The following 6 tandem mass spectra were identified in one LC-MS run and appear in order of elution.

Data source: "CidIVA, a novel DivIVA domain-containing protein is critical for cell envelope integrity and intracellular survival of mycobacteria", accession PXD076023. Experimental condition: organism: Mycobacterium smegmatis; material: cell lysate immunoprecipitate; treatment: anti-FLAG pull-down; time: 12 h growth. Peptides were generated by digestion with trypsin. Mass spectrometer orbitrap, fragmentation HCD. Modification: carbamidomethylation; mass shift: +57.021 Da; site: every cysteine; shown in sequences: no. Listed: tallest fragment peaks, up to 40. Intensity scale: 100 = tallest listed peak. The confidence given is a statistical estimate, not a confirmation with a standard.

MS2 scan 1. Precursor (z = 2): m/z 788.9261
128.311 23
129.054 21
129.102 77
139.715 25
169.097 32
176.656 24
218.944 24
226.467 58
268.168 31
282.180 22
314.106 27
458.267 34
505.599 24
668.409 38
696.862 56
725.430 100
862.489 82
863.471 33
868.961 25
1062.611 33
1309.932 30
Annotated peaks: y4 at 458.267, y6 at 668.409, y7 at 725.430, y8 at 862.489, y10 at 1062.611, y13(2+) at 696.862, internal GPL at 268.168
Call: IASNETVHGPLPSVR (0.90)
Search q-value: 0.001
Order not fixed by the main ion series: I1-A2, S3-E5, T6-V7, P10-L11, P12-R15

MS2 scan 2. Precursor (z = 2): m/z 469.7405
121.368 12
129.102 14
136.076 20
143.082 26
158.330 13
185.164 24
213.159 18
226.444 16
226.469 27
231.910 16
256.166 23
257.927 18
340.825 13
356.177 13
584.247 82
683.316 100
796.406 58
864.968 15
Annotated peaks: y4 at 584.247, y5 at 683.316, y6 at 796.406, b2 at 143.082, b3 at 256.166, internal LV-28 at 185.164, internal LV at 213.159, imm Y at 136.076
Call: AALVDYMR (0.90)
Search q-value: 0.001
Order not fixed by the main ion series: D5-R8

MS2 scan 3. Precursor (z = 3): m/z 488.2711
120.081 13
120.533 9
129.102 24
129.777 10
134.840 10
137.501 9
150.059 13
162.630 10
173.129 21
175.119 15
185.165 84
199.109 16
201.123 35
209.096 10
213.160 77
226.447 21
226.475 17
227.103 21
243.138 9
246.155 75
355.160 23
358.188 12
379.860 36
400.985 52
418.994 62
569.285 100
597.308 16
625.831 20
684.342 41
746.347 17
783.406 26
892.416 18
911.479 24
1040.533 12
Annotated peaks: y1 at 175.119, y2 at 246.155, y5 at 597.308, y6 at 684.342, y7 at 783.406, y8 at 911.479, y10(2+) at 569.285, y10(3+) at 379.860, y11(2+) at 625.831, b2 at 213.160, a2 at 185.165, internal PE-28 at 199.109, internal PE at 227.103, internal PEQ at 355.160
Call: VLLPEQVSHVDAR (0.99)
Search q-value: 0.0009
Order not fixed by the main ion series: V1-L2, P4-E5, H9-D11

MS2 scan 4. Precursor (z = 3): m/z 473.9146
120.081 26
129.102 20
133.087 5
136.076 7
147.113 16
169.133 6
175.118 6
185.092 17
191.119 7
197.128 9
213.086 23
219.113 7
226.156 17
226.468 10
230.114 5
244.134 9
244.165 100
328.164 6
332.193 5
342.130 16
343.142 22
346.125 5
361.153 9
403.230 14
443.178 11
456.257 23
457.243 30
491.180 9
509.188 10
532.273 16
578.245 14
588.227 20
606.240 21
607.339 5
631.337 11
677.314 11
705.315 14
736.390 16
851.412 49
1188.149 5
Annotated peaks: y1 at 147.113, y3 at 332.193, y4 at 403.230, y5 at 532.273, y6 at 631.337, b2 at 219.113, y1-18 at 129.102, a2 at 191.119, imm F at 120.081
Call: FAPVMGSVVEAANK (0.90)
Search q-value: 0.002
Order not fixed by the main ion series: F1-A2, P3-V8, A12-N13

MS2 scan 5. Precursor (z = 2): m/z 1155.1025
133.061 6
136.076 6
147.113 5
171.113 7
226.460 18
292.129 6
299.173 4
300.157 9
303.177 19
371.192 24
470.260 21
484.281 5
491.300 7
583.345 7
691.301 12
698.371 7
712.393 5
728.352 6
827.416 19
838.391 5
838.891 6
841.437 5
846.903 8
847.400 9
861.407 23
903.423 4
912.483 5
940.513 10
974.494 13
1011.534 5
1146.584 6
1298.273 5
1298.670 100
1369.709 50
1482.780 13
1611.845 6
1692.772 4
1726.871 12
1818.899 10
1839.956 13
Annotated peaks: y2 at 303.177, y6 at 691.301, y8 at 861.407, y9 at 974.494, y12 at 1298.670, y13 at 1369.709, y14 at 1482.780, y15 at 1611.845, y16 at 1726.871, y17 at 1839.956, b2 at 171.113, b3 at 300.157, b4 at 371.192, b5 at 470.260, b6 at 583.345, b7 at 698.371, b8 at 827.416, b9 at 940.513, b10 at 1011.534, prec-17(2+) at 1146.584
Call: AVEAVLDEIAPQVIGLSADDQR (0.99)
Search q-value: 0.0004
Order not fixed by the main ion series: A1-V2, P11-V13, G15-L16, S17-D20, Q21-R22

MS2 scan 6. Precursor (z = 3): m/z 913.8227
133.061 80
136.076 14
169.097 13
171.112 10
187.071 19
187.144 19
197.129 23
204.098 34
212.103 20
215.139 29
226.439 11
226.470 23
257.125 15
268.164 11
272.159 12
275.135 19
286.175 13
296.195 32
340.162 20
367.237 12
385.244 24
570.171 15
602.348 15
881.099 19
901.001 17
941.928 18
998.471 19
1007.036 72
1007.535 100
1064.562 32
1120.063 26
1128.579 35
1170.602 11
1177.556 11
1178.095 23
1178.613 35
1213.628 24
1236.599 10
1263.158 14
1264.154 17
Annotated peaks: y5 at 602.348, y16(2+) at 901.001, y18(2+) at 1007.036, y19(2+) at 1064.562, y20(2+) at 1128.579, y21(2+) at 1178.095, y22(2+) at 1213.628, y23(2+) at 1263.158, b2 at 215.139, b4 at 385.244, y20-17(2+) at 1120.063, b2-18 at 197.129, b3-18 at 296.195, b4-18 at 367.237, a2 at 187.144, internal VA at 171.112, internal AD at 187.071, internal TVA at 272.159, y18(2+) iso1 at 1007.535
Call: LTVAVQDPDSLRPFADLIADELNVK (0.90)
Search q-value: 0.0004
Order not fixed by the main ion series: L1-T2, P8-D9, S10-D20, E21-K25